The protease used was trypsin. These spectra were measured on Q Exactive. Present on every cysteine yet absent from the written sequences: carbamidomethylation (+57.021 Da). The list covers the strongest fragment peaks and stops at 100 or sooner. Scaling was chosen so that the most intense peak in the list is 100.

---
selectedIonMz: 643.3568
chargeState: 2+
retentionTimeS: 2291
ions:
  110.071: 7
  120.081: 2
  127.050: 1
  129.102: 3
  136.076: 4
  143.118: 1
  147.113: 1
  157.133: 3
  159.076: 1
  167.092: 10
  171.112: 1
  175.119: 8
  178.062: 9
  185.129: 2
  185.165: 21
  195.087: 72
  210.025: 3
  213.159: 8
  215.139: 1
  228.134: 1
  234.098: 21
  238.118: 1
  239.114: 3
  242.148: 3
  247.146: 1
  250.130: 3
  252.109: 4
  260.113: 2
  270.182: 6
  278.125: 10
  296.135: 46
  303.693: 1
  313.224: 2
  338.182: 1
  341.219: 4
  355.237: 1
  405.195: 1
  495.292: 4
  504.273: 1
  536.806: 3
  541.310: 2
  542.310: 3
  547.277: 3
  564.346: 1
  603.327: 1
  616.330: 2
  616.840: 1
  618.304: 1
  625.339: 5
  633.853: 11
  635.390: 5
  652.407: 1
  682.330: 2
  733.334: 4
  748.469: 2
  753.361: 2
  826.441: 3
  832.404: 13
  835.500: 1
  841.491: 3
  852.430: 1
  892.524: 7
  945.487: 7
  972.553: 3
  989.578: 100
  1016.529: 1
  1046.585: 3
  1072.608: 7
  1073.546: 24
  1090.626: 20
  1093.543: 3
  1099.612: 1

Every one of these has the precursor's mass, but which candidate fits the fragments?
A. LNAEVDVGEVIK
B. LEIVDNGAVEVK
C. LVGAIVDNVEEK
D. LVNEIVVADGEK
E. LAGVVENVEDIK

Result: C, LVGAIVDNVEEK.

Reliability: very strong
Explained peaks:
147.113 → y1
405.195 → y3
504.273 → y4
618.304 → y5
733.334 → y6
832.404 → y7
945.487 → y8
1016.529 → y9
1073.546 → y10
213.159 → b2
270.182 → b3
341.219 → b4
129.102 → y1-H2O
185.165 → a2
313.224 → a4
Probably co-isolated: GHTPGSIALLYR, charge 2, m/z 642.86; its peaks: y1 175.119, b2 195.087, b3 296.135, y2 338.182, y4 564.346, y5 635.390, y6 748.469, y7 835.500, y8 892.524, y9 989.578, y10 1090.626